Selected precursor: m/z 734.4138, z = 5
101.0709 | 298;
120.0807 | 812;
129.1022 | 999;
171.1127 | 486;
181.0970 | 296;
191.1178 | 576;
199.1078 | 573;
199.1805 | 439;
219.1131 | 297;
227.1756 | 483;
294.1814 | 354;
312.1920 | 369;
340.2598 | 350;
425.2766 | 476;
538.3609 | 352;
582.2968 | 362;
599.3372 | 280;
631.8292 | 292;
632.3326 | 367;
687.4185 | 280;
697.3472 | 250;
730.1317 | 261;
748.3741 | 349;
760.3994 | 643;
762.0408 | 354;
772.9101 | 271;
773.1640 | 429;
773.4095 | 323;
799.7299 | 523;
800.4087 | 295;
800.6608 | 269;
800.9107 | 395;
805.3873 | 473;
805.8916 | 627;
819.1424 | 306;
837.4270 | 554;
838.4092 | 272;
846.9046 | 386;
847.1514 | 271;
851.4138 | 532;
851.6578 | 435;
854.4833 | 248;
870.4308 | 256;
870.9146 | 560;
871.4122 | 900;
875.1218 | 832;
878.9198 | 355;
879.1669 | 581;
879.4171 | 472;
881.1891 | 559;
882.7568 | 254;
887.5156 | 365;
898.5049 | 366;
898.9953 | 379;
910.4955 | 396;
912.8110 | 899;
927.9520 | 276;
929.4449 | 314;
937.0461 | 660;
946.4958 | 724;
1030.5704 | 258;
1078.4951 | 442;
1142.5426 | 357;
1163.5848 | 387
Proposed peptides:
1. AALAMRGDIQPGIRLPLVPLAEEKEAQLSALLQR, about even, 60%
2. another sequence or form, about even, 40%
Peak assignments: {"y6": 687.42, "y16 2+": 898.50, "y16 3+": 599.34, "y24 3+": 881.19, "b17 2+": 887.52, "b18 2+": 937.05, "Imm-Q": 101.07}

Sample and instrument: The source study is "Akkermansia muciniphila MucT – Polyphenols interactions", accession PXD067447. Biological source: Akkermansia muciniphila ATCC BAA-835. The proteins underwent trypsin digestion. Spectra were recorded on Orbitrap Exploris 480 using HCD fragmentation.